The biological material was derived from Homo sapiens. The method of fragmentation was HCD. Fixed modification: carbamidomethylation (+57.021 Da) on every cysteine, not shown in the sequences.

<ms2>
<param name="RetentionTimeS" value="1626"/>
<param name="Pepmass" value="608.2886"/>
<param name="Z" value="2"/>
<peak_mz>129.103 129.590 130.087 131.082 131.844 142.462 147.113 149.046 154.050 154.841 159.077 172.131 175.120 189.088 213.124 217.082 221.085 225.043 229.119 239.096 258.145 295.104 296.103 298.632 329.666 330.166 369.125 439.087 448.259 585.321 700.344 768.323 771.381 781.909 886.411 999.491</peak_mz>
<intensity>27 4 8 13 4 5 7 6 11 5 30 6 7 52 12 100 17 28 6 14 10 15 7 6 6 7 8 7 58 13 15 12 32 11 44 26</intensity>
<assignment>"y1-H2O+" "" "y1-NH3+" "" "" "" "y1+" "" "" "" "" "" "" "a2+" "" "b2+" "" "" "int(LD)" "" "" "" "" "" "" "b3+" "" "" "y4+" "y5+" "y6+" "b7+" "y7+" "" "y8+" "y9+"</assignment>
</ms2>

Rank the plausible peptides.
SELDADHPGFK
Probability correct: 99%

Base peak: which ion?
The ion b2+ gives the peak at m/z 217.082; it corresponds to the first 2 residues (SE), charge 1+.

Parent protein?
Tryptophan 5-hydroxylase 1 (TPH1, P17752), residues 127 to 137 (not unique: other genes encoding it, 1).